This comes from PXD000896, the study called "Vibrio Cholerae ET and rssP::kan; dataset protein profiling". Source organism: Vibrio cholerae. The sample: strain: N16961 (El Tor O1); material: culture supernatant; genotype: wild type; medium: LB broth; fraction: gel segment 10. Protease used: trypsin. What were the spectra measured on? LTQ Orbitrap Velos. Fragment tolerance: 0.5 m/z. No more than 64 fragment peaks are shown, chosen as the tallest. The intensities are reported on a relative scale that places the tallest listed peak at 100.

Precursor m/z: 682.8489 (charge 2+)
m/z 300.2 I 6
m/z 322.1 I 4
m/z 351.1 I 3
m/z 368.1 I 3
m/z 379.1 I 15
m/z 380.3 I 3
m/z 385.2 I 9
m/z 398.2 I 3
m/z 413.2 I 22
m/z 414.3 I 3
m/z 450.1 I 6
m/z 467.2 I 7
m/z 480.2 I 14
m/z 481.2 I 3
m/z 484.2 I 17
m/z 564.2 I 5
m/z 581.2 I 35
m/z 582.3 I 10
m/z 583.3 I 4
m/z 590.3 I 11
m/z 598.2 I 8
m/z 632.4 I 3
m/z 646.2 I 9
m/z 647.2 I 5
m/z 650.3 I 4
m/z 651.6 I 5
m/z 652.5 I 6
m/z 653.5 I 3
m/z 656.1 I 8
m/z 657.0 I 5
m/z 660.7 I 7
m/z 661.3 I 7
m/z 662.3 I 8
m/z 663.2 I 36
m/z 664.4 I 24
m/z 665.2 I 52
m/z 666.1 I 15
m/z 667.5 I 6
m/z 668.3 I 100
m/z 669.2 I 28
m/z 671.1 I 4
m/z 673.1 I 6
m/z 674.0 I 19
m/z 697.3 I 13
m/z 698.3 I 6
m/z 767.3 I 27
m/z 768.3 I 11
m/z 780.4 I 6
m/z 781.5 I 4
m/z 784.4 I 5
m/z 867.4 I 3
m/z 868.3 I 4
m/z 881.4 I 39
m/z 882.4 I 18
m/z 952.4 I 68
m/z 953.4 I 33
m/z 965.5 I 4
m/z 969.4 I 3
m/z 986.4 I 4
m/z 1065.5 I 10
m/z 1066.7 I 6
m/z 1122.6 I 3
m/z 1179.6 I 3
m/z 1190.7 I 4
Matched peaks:
300.2  b3
322.1  y2
379.1  y3
380.3  y3 isotope
385.2  a4
413.2  b4
414.3  b4 isotope
467.2  b5-NH3
480.2  y4
481.2  y4 isotope
484.2  b5
564.2  y5-NH3
581.2  y5
582.3  y5 isotope
590.3  y11^2
598.2  b6
650.3  y6-H2O
668.3  y6
669.2  y6 isotope
674.0  parent-H2O^2
697.3  b7
698.3  b7 isotope
767.3  y7
768.3  y7 isotope
784.4  b8
867.4  b9-H2O
868.3  b9-NH3
881.4  y8
882.4  y8 isotope
952.4  y9
953.4  y9 isotope
969.4  b10-NH3
986.4  b10
1065.5  y10
1066.7  y10 isotope
1179.6  y11
1190.7  b12
Putative IDs: {"ANNLANVSTTGFR": "high"}
Molecular formula: C57H93N19O20 | Error: -0.9 ppm | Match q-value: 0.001 | Residues whose order the peaks leave open: A1-N2